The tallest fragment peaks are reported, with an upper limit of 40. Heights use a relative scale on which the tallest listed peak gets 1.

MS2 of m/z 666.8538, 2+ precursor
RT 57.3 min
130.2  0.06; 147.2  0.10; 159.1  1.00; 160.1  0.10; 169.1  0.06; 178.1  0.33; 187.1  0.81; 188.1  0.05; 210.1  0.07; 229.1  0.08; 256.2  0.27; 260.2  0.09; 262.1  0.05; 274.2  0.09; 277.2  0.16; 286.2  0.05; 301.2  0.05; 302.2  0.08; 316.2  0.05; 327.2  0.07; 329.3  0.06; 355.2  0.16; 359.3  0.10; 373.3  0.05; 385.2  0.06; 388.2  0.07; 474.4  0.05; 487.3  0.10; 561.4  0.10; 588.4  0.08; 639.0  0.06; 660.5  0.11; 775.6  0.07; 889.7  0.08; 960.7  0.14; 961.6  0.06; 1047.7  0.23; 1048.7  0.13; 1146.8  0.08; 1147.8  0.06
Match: SVVSANDVSDVIK
Confidence: very high, 99%
Modifications: none
Molecular formula: C56H97N15O22
Calculated mass: 1331.6933 Da
Precursor error: -0.2 ppm
Share of listed intensity explained: 67%
Cleavages seen: 11 of 12
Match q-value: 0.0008
Peptide ends: one end was not made by the enzyme
Identified fragments:
ion	m/z
a2	159.1
b2	187.1
y10	1047.7
b4-H2O	355.2
y9	960.7
y10+i	1048.7
y6	660.5
y5	561.4
y1	147.2
y3	359.3
y2	260.2
y11	1146.8
y8	889.7
y7^2	388.2
y7	775.6
y11+i	1147.8
b2-H2O	169.1
y1-NH3	130.2
y9+i	961.6
b3	286.2
b4	373.3
y4	474.4

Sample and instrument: Digestion of the proteins employed trypsin. Fragmented using HCD. Low-resolution MS/MS; allow 0.5 m/z on fragment masses.